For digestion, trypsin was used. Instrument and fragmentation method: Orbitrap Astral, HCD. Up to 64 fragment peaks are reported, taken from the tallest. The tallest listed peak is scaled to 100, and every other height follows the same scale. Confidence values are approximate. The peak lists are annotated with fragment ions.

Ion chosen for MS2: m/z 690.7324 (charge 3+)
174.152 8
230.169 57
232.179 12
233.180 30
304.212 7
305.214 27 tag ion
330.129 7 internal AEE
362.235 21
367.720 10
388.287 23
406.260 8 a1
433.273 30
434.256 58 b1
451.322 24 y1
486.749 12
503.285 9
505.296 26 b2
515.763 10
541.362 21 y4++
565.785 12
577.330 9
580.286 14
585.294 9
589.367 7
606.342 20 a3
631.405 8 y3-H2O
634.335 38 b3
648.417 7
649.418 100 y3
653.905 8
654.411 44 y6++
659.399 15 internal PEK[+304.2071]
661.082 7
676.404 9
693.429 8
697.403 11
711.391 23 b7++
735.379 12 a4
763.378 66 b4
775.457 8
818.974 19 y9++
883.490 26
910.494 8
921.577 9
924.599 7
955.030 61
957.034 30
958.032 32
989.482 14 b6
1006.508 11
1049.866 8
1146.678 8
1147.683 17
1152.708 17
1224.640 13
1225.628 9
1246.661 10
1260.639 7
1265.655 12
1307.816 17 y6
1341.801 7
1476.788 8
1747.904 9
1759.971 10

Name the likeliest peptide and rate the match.
[+304.2071]-EAEEPEK[+304.2071]PTK[+304.2071]
Conf.: confident
Lower-ranked matches: none found

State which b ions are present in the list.
b1, b2, b3, b4, b6 and b7.